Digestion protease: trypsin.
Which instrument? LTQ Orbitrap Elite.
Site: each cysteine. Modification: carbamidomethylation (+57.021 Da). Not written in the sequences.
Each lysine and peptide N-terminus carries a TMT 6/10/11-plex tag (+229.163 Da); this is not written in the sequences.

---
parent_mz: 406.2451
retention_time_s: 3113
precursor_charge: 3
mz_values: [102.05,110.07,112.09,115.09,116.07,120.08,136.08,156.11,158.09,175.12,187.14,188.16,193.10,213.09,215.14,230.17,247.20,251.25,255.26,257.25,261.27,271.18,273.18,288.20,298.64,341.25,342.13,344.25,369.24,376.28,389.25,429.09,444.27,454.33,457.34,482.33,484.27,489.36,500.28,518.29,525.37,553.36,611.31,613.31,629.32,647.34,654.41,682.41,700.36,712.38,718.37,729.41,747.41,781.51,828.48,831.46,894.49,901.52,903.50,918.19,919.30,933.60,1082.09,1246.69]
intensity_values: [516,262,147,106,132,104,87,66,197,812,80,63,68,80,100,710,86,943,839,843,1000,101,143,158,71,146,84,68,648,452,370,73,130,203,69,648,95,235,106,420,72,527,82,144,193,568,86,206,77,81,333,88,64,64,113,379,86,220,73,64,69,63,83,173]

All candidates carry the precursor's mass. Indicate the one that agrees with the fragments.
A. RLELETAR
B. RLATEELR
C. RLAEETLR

C, peptide RLAEETLR. The number of matched b and y ions is 3 for A, 5 for B and 8 for C.

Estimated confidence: 99%
Peak identities: 175.12 [y1], 230.17 [cleaved tag], 482.33 [b2-NH3], 647.34 [y5], 553.36 [b3-NH3], 102.05 [imm E], 518.29 [y4], 831.46 [y7], 389.25 [y3], 718.37 [y6], 682.41 [b4-NH3], 158.09 [y1-NH3], 629.32 [y5-H2O], 288.20 [y2], 112.09 [imm R-NH3], 828.48 [b5], 500.28 [y4-H2O], 271.18 [y2-NH3], 700.36 [y6-H2O]